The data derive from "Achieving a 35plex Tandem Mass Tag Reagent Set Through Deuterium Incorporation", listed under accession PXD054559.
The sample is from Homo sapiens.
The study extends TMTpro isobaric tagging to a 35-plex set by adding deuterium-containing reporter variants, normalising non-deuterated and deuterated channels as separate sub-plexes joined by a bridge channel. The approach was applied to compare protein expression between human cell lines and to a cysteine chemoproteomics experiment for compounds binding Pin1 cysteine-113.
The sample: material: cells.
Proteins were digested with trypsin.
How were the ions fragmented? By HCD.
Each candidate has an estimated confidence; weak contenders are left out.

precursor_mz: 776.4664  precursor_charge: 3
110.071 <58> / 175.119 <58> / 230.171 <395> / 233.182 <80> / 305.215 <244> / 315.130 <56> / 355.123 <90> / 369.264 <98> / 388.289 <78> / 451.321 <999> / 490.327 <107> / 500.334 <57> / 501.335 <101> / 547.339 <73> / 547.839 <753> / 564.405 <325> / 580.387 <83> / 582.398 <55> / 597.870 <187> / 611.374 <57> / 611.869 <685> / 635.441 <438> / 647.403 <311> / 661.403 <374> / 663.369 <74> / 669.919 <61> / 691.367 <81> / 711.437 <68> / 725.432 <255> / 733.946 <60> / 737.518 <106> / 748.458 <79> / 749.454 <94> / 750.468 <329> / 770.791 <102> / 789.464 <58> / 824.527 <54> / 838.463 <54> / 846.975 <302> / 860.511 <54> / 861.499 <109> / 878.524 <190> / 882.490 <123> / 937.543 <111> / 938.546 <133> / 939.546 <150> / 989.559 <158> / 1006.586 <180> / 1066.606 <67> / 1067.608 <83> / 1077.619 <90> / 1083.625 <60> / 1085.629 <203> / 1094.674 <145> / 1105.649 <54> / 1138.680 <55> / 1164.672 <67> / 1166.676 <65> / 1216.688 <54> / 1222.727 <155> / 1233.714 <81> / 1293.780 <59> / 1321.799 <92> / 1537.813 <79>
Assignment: [TMTpro]-K[TMTpro]LEDQVQQDAIK[TMTpro]
Estimated confidence: very high
Next best: n/a
Mods: a TMTpro tag on the N-terminus, a TMTpro tag on K1 and a TMTpro tag on K12
Elemental formula: C84[13C]21H178N20[15N]6O31
Intensity explained: 66%
Cleavages seen: 10 of 11
Protein match: Centrosomal protein of 290 kDa (CEP290, O15078)
Residues the ladder does not order: L2-E3
Interpreted peaks:
110.071 <58> "unassigned" / 175.119 <58> "unassigned" / 230.171 <395> "unassigned" / 233.182 <80> "unassigned" / 305.215 <244> "cleaved tag" / 315.130 <56> "internal QDA" / 355.123 <90> "unassigned" / 369.264 <98> "b(1) 2+" / 388.289 <78> "unassigned" / 451.321 <999> "y(1)" / 490.327 <107> "b(3) 2+" / 500.334 <57> "unassigned" / 501.335 <101> "unassigned" / 547.339 <73> "unassigned" / 547.839 <753> "b(4) 2+" / 564.405 <325> "y(2)" / 580.387 <83> "unassigned" / 582.398 <55> "unassigned" / 597.870 <187> "unassigned" / 611.374 <57> "unassigned" / 611.869 <685> "b(5) 2+" / 635.441 <438> "y(3)" / 647.403 <311> "unassigned" / 661.403 <374> "b(6) 2+" / 663.369 <74> "unassigned" / 669.919 <61> "unassigned" / 691.367 <81> "unassigned" / 711.437 <68> "unassigned" / 725.432 <255> "b(7) 2+" / 733.946 <60> "unassigned" / 737.518 <106> "b(1)" / 748.458 <79> "unassigned" / 749.454 <94> "unassigned" / 750.468 <329> "y(4)" / 770.791 <102> "prec-NH3 3+" / 789.464 <58> "b(8) 2+" / 824.527 <54> "unassigned" / 838.463 <54> "b(9)-NH3 2+" / 846.975 <302> "b(9) 2+" / 860.511 <54> "y(5)-H2O" / 861.499 <109> "y(5)-NH3" / 878.524 <190> "y(5)" / 882.490 <123> "b(10) 2+" / 937.543 <111> "unassigned" / 938.546 <133> "unassigned" / 939.546 <150> "unassigned" / 989.559 <158> "y(6)-NH3" / 1006.586 <180> "y(6)" / 1066.606 <67> "unassigned" / 1067.608 <83> "unassigned" / 1077.619 <90> "unassigned" / 1083.625 <60> "unassigned" / 1085.629 <203> "unassigned" / 1094.674 <145> "b(4)" / 1105.649 <54> "y(7)" / 1138.680 <55> "unassigned" / 1164.672 <67> "unassigned" / 1166.676 <65> "unassigned" / 1216.688 <54> "y(8)-NH3" / 1222.727 <155> "b(5)" / 1233.714 <81> "y(8)" / 1293.780 <59> "unassigned" / 1321.799 <92> "b(6)" / 1537.813 <79> "unassigned"